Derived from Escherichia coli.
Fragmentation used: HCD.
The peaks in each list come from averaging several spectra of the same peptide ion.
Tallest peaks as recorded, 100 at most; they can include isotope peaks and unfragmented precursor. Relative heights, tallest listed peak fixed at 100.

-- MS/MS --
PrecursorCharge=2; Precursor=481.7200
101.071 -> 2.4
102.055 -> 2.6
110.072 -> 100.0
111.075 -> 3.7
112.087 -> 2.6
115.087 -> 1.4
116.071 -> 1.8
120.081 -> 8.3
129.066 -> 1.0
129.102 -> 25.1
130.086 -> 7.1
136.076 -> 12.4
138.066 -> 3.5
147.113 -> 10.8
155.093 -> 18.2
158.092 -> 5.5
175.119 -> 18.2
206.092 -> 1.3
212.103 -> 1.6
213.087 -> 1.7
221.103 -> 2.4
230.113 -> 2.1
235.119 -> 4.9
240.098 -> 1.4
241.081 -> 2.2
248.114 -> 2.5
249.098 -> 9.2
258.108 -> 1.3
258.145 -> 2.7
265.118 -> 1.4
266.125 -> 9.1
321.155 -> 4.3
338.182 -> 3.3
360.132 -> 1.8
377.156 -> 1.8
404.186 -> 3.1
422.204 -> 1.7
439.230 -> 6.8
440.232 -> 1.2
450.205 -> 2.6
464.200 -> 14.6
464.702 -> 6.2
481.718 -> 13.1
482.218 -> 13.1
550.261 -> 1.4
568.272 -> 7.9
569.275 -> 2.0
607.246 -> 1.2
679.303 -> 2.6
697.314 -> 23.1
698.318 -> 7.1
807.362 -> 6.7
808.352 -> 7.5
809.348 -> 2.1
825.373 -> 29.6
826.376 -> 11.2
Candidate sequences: {"HQEETYR": "99%"}
Mods: none
Elemental formula: C40H59N13O15
Intensity explained: 73%
Bond coverage: 6 of 6
Protein's organism: Escherichia coli
Stretches of unproven order: none
Peak labels: {"101.071": "Q immonium", "102.055": "E immonium", "110.072": "H immonium", "111.075": "H immonium M+1", "112.087": "R-NH3 immonium", "136.076": "Y immonium", "158.092": "y1-NH3", "175.119": "y1", "230.113": "internal QE-CO", "240.098": "internal QE-H2O", "248.114": "b2-H2O", "249.098": "b2-NH3", "258.108": "internal QE", "265.118": "internal TY", "266.125": "b2", "321.155": "y2-NH3", "338.182": "y2", "377.156": "b3-H2O", "404.186": "y6-H2O++", "422.204": "y3-NH3", "439.230": "y3", "440.232": "y3 M+1", "481.718": "parent++", "482.218": "parent++ M+1", "550.261": "y4-H2O", "568.272": "y4", "569.275": "y4 M+1", "607.246": "b5-H2O", "679.303": "y5-H2O", "697.314": "y5", "698.318": "y5 M+1", "807.362": "y6-H2O", "808.352": "y6-NH3", "809.348": "y6-NH3 M+1", "825.373": "y6", "826.376": "y6 M+1"}